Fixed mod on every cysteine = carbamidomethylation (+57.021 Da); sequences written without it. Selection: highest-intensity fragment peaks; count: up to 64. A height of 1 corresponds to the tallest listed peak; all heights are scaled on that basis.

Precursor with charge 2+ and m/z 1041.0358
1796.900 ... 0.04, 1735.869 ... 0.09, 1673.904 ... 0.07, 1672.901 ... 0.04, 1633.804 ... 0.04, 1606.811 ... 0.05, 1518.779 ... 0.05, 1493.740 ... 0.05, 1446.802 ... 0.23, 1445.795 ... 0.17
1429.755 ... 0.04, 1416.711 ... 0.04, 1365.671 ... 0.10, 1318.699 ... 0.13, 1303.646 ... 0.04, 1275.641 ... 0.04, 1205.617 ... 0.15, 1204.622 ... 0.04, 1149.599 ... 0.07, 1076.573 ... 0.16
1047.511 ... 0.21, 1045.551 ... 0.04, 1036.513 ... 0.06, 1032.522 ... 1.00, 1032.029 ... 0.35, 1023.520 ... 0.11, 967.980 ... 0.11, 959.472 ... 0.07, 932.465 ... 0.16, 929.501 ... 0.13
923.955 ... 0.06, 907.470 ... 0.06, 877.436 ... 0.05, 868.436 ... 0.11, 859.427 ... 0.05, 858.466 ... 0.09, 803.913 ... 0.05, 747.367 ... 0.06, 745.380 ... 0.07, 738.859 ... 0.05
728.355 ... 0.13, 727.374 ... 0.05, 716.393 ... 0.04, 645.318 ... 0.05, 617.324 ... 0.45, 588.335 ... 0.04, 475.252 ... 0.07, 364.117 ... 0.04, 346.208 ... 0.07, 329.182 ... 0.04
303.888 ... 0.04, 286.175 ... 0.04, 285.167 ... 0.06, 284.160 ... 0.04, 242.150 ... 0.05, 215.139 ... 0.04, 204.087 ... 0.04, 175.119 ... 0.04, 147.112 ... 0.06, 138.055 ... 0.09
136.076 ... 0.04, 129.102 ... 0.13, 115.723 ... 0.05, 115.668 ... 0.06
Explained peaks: 147.112 (y(1) +K), 346.208 (y(3) +QA), 475.252 (y(4) +E), 588.335 (y(5) +L), 716.393 (y(6) +Q), 932.465 (y(8) +SE), 1045.551 (y(9) +L), 1303.646 (y(11) +EE), 1416.711 (y(12) +L), 1796.900 (y(16)), 285.167 (b(2) +QR), 907.470 (b(8)), 1036.513 (b(9) +E), 1149.599 (b(10) +L), 1365.671 (b(12) +SE), 1493.740 (b(13) +Q), 747.367 (b(13)²⁺), 1606.811 (b(14) +L), 803.913 (b(14)²⁺), 1735.869 (b(15) +E), 868.436 (b(15)²⁺), 967.980 (b(17)²⁺ +QA), 129.102 (y(1)-H2O), 329.182 (y(3)-NH3), 738.859 (b(13)-NH3²⁺), 859.427 (b(15)-H2O²⁺), 923.955 (b(16)-NH3²⁺), 959.472 (b(17)-NH3²⁺), 1032.029 (p-H2O²⁺), 1032.522 (p-NH3²⁺), 242.150 (internal-QL), 286.175 (internal-TAL)
Likeliest peptide: QRHATALEELSEQLEQAK [firm]
Molecular formula: C87H145N27O32
Theoretical neutral mass: 2080.0549 Da
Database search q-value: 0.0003
Source protein: Myosin-10 (MYH10, P35580)
Organism: Homo sapiens
Likely co-fragmented peptide: VTTM[+15.9949]DAELEFAIQPNTTGK, charge 2, m/z 1041.51; its peaks: 617.324 (y(6)), 745.380 (y(7)), 858.466 (y(8)), 929.501 (y(9)), 1076.573 (y(10)), 1205.617 (y(11)), 1318.699 (y(12)), 1518.779 (y(14)), 1633.804 (y(15))

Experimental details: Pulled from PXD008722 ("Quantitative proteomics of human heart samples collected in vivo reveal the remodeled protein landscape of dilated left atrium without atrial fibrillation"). The analysed material came from Homo sapiens. Tissue homogenized, TCA precipitated, reduced/alkylated, Lys-C/trypsin in-solution digest, C18 SepPak desalting, high-pH reversed-phase prefractionation into 12 fractions; nano-LC C18 1 h gradient, Q Exactive HF, positive ESI, data-dependent Top12 HCD. Experimental condition: material: right atrium biopsy; clinical group: mitral valve regurgitation; fraction: 10. Proteins were proteolysed with trypsin. Ion dissociation was performed by HCD.